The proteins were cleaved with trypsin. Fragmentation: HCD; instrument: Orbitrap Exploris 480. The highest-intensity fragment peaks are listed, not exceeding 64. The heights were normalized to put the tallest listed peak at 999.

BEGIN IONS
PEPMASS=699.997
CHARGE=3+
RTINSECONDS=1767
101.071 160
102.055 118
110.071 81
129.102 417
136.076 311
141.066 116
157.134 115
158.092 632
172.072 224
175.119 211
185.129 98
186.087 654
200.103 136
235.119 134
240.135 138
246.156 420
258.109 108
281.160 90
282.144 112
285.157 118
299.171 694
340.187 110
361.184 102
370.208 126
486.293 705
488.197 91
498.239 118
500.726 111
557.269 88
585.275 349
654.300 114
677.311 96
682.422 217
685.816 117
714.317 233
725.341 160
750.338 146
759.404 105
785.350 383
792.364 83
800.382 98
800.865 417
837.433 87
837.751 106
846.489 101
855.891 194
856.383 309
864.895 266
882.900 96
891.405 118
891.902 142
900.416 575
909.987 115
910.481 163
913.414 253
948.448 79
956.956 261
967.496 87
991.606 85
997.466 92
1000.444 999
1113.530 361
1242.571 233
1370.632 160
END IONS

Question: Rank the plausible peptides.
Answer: NALAQTEQEISQAESHDAR - very high, 99%

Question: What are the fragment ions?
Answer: y1 = 175.119, y2 = 246.156, y3 = 361.184, y4 = 498.239, y5 = 585.275, y6 = 714.317, y7 = 785.350, y8 = 913.414, y9 = 1000.444, y9++ = 500.726, y10 = 1113.530, y10++ = 557.269, y11 = 1242.571, y12 = 1370.632, y12++ = 685.816, y13++ = 750.338, y14++ = 800.865, y15++ = 864.895, y16++ = 900.416, y17++ = 956.956, b2 = 186.087, b3 = 299.171, b4 = 370.208, y12-NH3++ = 677.311, y15-H2O++ = 855.891, y15-NH3++ = 856.383, y16-H2O++ = 891.405, y16-NH3++ = 891.902, y17-NH3++ = 948.448, b3-H2O = 281.160, b3-NH3 = 282.144, a2 = 158.092, int(AL-CO) = 157.134, int(AL) = 185.129, int(AQ) = 200.103, int(EQ) = 258.109, int(TEQE) = 488.197, Q immonium = 101.071, E immonium = 102.055, H immonium = 110.071

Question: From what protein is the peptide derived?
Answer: Lipoprotein (Amuc_1486, B2UL35), residues 56 to 74.